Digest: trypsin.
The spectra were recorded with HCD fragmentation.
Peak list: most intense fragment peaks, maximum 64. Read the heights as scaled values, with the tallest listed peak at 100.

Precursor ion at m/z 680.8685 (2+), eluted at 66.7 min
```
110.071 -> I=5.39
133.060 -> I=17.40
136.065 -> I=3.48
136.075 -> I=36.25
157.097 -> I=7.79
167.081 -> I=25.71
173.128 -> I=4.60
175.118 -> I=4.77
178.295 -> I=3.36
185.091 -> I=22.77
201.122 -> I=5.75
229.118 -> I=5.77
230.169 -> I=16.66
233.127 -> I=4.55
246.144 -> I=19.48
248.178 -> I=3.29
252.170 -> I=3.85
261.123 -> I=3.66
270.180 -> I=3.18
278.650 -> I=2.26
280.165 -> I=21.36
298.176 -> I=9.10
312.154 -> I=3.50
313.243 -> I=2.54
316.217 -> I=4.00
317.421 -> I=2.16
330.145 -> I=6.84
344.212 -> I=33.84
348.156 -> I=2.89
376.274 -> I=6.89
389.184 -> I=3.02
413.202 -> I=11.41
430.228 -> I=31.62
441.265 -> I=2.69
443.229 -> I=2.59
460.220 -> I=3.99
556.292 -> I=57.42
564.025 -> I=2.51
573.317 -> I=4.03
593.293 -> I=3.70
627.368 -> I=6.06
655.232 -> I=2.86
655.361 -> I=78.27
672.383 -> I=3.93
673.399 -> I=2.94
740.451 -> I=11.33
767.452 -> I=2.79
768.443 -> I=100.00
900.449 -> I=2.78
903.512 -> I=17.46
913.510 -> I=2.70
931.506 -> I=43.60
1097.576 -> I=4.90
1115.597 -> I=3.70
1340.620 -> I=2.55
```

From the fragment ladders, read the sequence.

The 2+ precursor at m/z 680.8685 corresponds to a neutral mass of 1359.722 Da.

y series from the C-terminal end, starting value H2O + H+ (19.018):
y1 133.060: +114.042 = N
y2 246.144: +113.084 = L/I
y4 430.228: +184.084 = a gap consistent with P + S
y5 593.293: +163.065 = Y
Gap between the last y ion and the whole peptide (MH+): 767.44 = a gap, left open

b ladder (N-terminus first), start = proton (1.007):
b1 344.212: +343.205 = N with the terminal +229.16
b2 441.265: +97.053 = P
b3 556.292: +115.027 = D
b4 655.361: +99.069 = V
b5 768.443: +113.082 = L/I
b6 931.506: +163.063 = Y
b8 1115.597: +184.091 = a gap consistent with P + S
Remainder from the last b ion to MH+ minus water: 227.12 = a gap consistent with A + R, or L/I + N, or Q + V

What the steps support is [TMT6plex]-NPDVLY[184.091 Da]LN; they leave the rest open. Read L as L or I.

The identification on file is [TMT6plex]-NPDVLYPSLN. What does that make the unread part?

184.091 = PS (calculated 184.085)
Total: 1359.724 Da calculated, 1359.722 Da from the precursor.

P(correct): 99%
Fragment matches: y1 133.060 | Y immonium 136.075 | internal PS-CO 157.097 | internal PS-H2O 167.081 | internal SL-CO 173.128 | internal PS 185.091 | internal SL 201.122 | y2-NH3 229.118 | intact tag 230.169 | internal YP-CO 233.127 | y2 246.144 | internal YP 261.123 | internal PSL-H2O 280.165 | internal PSL 298.176 | internal PDV 312.154 | a1 316.217 | internal YPS-H2O 330.145 | b1 344.212 | internal YPS 348.156 | y4-NH3 413.202 | y4 430.228 | b2 441.265 | b3 556.292 | y5 593.293 | a4 627.368 | b4 655.361 | a5 740.451 | b5 768.443 | a6 903.512 | b6 931.506 | b8-H2O 1097.576 | b8 1115.597